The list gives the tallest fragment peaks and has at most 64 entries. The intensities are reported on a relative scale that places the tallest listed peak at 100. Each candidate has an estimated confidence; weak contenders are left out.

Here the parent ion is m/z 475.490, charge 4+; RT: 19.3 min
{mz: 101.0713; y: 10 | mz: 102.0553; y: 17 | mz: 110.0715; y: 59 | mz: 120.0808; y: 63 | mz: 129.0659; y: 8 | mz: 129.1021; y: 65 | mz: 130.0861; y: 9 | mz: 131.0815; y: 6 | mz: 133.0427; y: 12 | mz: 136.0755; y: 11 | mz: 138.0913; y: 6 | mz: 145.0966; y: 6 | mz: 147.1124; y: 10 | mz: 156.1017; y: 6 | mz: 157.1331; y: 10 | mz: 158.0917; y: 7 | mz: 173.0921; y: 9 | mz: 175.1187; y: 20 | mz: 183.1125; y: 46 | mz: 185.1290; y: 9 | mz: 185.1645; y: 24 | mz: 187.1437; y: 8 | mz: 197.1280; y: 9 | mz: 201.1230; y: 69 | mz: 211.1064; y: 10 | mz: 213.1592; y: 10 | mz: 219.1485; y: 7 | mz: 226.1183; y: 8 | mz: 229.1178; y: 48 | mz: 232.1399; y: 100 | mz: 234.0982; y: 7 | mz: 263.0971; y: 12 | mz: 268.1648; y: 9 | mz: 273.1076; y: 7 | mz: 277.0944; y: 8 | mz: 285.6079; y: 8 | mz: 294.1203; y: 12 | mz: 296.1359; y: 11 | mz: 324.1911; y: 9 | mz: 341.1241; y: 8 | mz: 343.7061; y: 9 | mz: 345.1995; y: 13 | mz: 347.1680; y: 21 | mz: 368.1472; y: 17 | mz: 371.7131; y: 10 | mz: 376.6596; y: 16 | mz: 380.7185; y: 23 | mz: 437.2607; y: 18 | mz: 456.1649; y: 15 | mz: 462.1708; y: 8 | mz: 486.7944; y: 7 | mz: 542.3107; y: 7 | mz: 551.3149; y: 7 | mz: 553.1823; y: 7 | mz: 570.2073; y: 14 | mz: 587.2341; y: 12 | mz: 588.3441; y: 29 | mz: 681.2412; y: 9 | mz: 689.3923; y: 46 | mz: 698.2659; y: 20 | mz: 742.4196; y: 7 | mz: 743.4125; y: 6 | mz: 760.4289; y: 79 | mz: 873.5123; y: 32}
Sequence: GTHC[Carbamidomethyl]NQVEVIATLKDGR selected as M+1, probability 75%; GTHC[Carbamidomethyl]NQ[Deamidated]VEVIATLKDGR, probability 10%
Deamidation and a 13C precursor both add about 1 Da.
Taxon: Homo sapiens
Assignments, taking the likeliest candidate: 101.0713: immonium Q, 102.0553: immonium E, 110.0715: immonium H, 131.0815: a2, 133.0427: immonium C(cam), 145.0966: AT-CO internal, 157.1331: IA-CO internal, 158.0917: y1-NH3, 173.0921: AT internal, 175.1187: y1, 185.1290: IA internal, 185.1645: VI-CO internal, 201.1230: VE-CO internal, 211.1064: VE-H2O internal, 213.1592: VI internal, 229.1178: VE internal, 232.1399: y2, 277.0944: b5-NH3^2, 285.6079: b5^2, 296.1359: b3, 341.1241: b6-NH3^2, 345.1995: y6^2, 347.1680: y3, 371.7131: y7-H2O^2, 380.7185: y7^2, 437.2607: y8^2, 456.1649: b4, 486.7944: y9^2, 542.3107: y10-H2O^2, 551.3149: y10^2, 553.1823: b5-NH3, 570.2073: b5, 588.3441: y5, 681.2412: b6-NH3, 689.3923: y6, 698.2659: b6, 742.4196: y7-H2O, 760.4289: y7, 873.5123: y8

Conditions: The sample is from Homo sapiens. Experimental condition: material: peripheral blood mononuclear cell culture supernatant; treatment: untreated control; extract: secreted proteins; method: Q Exactive shotgun proteomics. The protein sample was treated with trypsin for digestion. Fragmentation was carried out by HCD.